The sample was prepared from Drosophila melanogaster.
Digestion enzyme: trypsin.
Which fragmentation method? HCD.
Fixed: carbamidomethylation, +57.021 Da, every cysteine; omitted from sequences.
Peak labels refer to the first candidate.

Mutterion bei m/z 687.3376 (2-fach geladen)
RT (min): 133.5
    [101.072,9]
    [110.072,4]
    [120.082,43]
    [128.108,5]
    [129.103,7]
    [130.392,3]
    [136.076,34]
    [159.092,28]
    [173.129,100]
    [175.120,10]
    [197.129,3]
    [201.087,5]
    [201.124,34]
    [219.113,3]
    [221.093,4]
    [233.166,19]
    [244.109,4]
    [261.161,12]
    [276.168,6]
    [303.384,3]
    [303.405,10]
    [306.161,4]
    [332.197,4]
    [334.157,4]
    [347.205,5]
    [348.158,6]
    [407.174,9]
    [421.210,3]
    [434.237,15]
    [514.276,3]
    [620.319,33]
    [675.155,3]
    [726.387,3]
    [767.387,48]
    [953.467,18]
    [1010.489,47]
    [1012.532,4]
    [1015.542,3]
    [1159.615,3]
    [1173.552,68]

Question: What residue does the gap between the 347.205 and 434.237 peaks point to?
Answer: Observed difference: 87.032. Matching residue: serine (S). Residue mass: 87.032.

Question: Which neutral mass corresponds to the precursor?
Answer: Subtract 1.00728 from the m/z and multiply the result by 2: 1372.661 Da.

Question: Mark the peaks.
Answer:
* 175.12 = y1+ +R
* 276.17 = y2+ +T
* 347.21 = y3+ +A
* 434.24 = y4+ +S
* 620.32 = y5+ +W
* 767.39 = y6+ +F
* 953.47 = y7+ +W
* 1010.49 = y8+ +G
* 1173.55 = y9+ +Y
* 201.12 = b2+ +TV
* 421.21 = b4+ +YG
* 173.13 = a2+
* 221.09 = internal YG
* 244.11 = internal GW
* 306.16 = internal WF-CO
* 334.16 = internal WF
* 407.17 = internal YGW
* 120.08 = immonium F
* 136.08 = immonium Y
* 159.09 = immonium W

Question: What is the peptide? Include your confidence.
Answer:
1. TVYGWFWSATR 0.99